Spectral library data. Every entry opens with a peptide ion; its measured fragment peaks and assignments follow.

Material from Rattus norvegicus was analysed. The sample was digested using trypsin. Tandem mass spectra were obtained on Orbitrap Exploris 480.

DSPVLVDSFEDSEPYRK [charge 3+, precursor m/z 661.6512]
120.081/20.2 "F immonium"
129.102/16.2 "y1-H2O"
136.076/42.7 "Y immonium"
147.113/8.4 "y1"
155.081/14.2
169.133/18.2
175.071/9.0 "a2"
175.119/6.8
185.165/8.6
197.128/10.6
216.098/14.9
218.150/8.1
249.160/29.7
277.155/6.7
332.160/11.6
447.723/27.8 "y7²⁺"
476.233/8.2
478.266/70.1
492.761/29.1
516.283/7.2
524.760/100.0
563.330/12.9 "y4"
684.301/9.3
779.404/6.7 "y6"
797.386/6.9
830.441/8.1
887.461/9.7
894.436/22.2 "y7"
901.452/6.4
951.460/26.4
984.514/20.7
1008.500/8.7
1023.472/7.3 "y8"
1048.512/32.3
1107.568/9.6
1257.572/6.9 "y10"
1323.644/6.8
1372.601/12.1 "y11"
1471.669/7.4 "y12"
1584.754/7.3 "y13"
Probability correct: 0.99

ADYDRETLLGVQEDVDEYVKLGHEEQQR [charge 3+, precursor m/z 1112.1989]
129.102/29.4
136.076/13.0 "Y immonium"
175.119/15.3 "y1"
178.053/7.3
210.025/64.9
226.119/7.2
226.319/38.5
226.336/44.9
431.236/8.5 "y3"
560.279/8.6 "y4"
689.319/13.4 "y5"
800.459/6.3
826.378/13.1 "y6"
883.402/51.1 "y7"
957.818/13.5
964.435/10.2 "b8"
996.485/38.9 "y8"
1048.561/8.2
1050.174/8.9 "y26³⁺"
1050.511/26.3 "y26³⁺ isotope"
1077.522/17.9 "b9"
1083.613/23.9
1084.609/100.0
1106.527/17.5 "precursor-NH3³⁺"
1124.579/46.8 "y9"
1134.540/8.9 "b10"
1223.649/19.0 "y10"
1233.617/16.8 "b11"
1386.712/6.3 "y11"
1490.721/7.4 "b13"
1515.756/11.7 "y12"
1605.737/14.9 "b14"
1630.788/8.3 "y13"
1729.855/7.9 "y14"
1819.835/9.7 "b16"
2108.228/44.8
2205.169/5.9
2222.208/34.1
2225.147/26.3
2452.199/6.1 "b21"
Probability correct: 0.99

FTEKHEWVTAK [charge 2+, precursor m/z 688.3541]
120.081/19.3 "F immonium"
129.102/100.0 "y1-H2O"
147.113/33.1 "y1"
175.119/18.7
214.155/8.1
218.150/18.9 "y2"
221.128/12.6 "a2"
225.098/20.0
226.328/23.0
231.113/10.8 "b2-H2O"
240.134/15.4
249.124/7.3 "b2"
260.196/9.9
267.109/7.1
272.172/7.5
319.198/18.8 "y3"
377.204/26.5
429.232/6.9
476.271/10.0
525.205/23.7
599.823/7.0
604.345/9.3 "y5"
614.821/9.2 "y10²⁺"
624.310/13.1
642.369/18.9
656.348/16.1
660.272/18.5
733.389/9.0 "y6"
753.400/46.8
772.352/10.5
870.446/20.3 "y7"
873.387/6.6
877.442/11.5
998.545/6.8 "y8"
1057.513/7.2 "b8"
1121.559/8.0
1127.601/10.3
1133.584/7.7
1134.456/10.5
1283.732/8.4
Probability correct: 0.99